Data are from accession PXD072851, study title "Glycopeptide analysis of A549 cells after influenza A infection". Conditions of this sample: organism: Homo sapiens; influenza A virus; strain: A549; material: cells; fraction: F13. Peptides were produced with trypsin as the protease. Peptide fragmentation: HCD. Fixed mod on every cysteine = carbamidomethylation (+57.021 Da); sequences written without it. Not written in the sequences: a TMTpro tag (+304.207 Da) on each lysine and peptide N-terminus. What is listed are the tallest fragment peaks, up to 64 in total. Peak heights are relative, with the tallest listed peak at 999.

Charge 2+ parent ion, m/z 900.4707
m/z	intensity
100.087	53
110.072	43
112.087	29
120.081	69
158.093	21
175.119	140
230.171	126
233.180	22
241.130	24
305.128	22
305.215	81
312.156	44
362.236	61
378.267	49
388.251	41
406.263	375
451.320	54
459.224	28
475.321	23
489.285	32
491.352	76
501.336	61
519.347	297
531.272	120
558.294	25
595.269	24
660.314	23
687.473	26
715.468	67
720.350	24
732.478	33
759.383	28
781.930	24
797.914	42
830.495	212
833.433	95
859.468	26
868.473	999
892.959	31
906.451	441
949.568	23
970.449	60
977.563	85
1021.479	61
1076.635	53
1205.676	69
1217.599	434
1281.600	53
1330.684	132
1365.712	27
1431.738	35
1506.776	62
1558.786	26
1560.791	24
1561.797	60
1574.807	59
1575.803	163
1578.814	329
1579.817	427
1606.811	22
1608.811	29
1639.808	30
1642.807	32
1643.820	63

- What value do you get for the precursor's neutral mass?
  Subtract 1.00728 from the m/z and multiply the result by 2: 1798.927 Da.

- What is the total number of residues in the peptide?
  Its length is 12 residues.

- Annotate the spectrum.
  112.087 = R-NH3 immonium | 120.081 = F immonium | 158.093 = y_1-NH3 | 175.119 = y_1 | 305.128 = y_2-NH3 | 305.215 = cleaved tag | 312.156 = int. PVD | 378.267 = a_1 | 406.263 = b_1 | 459.224 = int. PVDF | 491.352 = a_2 | 501.336 = b_2-H2O | 519.347 = b_2 | 531.272 = y_4-CH4SO | 558.294 = int. PVDFV | 595.269 = y_4 | 660.314 = y_5-CH4SO | 687.473 = a_4 | 715.468 = b_4 | 759.383 = y_6-CH4SO | 830.495 = b_5 | 868.473 = p-CH4SO++ | 906.451 = y_7-CH4SO | 949.568 = a_6 | 970.449 = y_7 | 977.563 = b_6 | 1021.479 = y_8-CH4SO | 1076.635 = b_7 | 1205.676 = b_8 | 1217.599 = y_10-CH4SO | 1281.600 = y_10 | 1330.684 = y_11-CH4SO | 1365.712 = b_9

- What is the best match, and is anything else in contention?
  - TLPVDFVECLM(ox)R [confident]

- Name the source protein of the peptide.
  Formin-like protein 3 (FMNL3, Q8IVF7, Homo sapiens), residues 672 to 683; number of other genes with the same peptide: 1.

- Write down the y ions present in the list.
  y1, y4, y7 and y10.

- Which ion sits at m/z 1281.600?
  m/z 1281.600 is y_10: the last 10 residues (PVDFVECLMR), charge 1+.